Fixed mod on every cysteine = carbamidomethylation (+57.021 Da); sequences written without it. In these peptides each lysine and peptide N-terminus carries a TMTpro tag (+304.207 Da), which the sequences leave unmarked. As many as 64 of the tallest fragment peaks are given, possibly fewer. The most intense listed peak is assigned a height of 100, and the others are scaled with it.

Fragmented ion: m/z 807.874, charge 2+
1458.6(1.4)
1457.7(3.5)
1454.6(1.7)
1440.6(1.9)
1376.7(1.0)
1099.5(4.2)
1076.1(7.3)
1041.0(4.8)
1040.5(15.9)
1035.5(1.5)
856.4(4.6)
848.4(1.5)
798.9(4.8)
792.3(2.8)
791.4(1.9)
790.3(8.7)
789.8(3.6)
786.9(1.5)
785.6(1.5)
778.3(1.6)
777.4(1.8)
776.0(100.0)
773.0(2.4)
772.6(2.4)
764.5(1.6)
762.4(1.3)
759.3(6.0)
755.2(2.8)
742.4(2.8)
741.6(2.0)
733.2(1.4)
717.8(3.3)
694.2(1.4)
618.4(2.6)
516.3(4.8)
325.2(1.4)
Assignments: 516.3 [y4], 759.3 [y6], 1099.5 [b6], 1440.6 [b9], 742.4 [y6-NH3], 798.9 [parent-H2O²⁺]
Possible sequences:
1. CM[Oxidation]EDQDLVER: probable, 90%
PTMs: oxidation on M2
Theoretical neutral mass: 1613.7350 Da
Explained intensity: 11%
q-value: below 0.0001
Protein match: Adenine deaminase (KY5_2662c, A0A291Q7C1)
Location: 217-226
Observed mass: 1613.733 Da

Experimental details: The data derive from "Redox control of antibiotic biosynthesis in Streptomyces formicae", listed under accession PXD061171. The material is from Streptomyces formicae. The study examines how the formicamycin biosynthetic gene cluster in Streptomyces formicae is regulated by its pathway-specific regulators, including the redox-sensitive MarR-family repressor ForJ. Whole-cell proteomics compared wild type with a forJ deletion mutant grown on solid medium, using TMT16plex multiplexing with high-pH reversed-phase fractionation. Sample details: material: whole-cell biomass; medium: SFM agar; time: 5 days growth. Proteins were cut into peptides with trypsin. Which instrument and fragmentation? Orbitrap Eclipse and CID. Fragments were measured at unit resolution, so match them within 0.5 m/z.